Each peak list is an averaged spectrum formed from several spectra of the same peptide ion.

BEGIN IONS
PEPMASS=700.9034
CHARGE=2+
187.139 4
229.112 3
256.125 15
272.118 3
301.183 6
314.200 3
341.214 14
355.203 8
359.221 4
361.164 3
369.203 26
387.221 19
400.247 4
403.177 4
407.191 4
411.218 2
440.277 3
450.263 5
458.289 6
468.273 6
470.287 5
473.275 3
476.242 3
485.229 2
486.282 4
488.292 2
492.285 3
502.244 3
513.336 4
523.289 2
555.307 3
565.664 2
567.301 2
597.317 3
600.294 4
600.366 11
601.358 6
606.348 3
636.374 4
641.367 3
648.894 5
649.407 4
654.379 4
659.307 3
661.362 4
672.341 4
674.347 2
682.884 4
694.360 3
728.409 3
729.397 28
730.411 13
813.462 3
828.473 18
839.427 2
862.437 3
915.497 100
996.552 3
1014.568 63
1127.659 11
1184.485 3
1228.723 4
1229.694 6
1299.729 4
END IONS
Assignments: VE internal (229.112), b3-18 (256.125), y3 (301.183), TIV internal (314.200), a4 (359.221), b4-18 (369.203), b4 (387.221), y4 (400.247), SVES internal (403.177), a5 (458.289), b5-18 (468.273), b5 (486.282), y5 (513.336), b6-18 (555.307), y6 (600.366), y12-17(2+) (606.348), y13-18(2+) (641.367), b7-18 (654.379), y7 (729.397), y7 M+1 (730.411), y8 (828.473), y9 (915.497), y10-18 (996.552), y10 (1014.568), y11 (1127.659), y12 (1228.723), y13 (1299.729)
Peptide matches:
- TATIVSVESLVGPK, 99%
Modifications: none
Share of listed intensity explained: 72%
Cleavages seen: 11 of 13
Residues the ladder does not order: G12-K14

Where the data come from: The sample was obtained from Zea mays. The data were collected using CID fragmentation.